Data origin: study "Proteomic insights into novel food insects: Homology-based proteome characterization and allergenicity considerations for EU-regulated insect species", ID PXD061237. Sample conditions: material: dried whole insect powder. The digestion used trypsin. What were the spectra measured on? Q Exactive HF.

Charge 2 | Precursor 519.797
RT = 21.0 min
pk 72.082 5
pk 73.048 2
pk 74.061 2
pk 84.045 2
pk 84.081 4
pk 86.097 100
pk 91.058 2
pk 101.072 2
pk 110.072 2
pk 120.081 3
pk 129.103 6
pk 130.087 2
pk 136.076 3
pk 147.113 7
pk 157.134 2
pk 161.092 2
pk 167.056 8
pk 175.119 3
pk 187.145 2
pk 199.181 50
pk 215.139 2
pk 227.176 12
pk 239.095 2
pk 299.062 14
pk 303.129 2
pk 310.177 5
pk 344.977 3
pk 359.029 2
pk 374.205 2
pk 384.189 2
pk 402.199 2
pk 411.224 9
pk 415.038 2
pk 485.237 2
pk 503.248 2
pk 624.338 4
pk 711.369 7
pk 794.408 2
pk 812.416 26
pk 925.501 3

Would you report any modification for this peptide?
None.

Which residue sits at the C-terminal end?
The residue is lysine (K).

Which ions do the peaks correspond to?
72.082 is imm V; 74.061 is imm T; 84.081 is imm K-NH3; 86.097 is imm L/I; 129.103 is y1-H2O; 130.087 is y1-NH3; 136.076 is imm Y; 147.113 is y1; 187.145 is IT-CO internal; 199.181 is a2; 215.139 is IT internal; 227.176 is b2; 303.129 is TSGG internal; 310.177 is y2; 411.224 is y3; 624.338 is y6; 711.369 is y7; 794.408 is y8-H2O; 812.416 is y8; 925.501 is y9

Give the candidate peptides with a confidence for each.
IITSGGVTYK
Conf.: high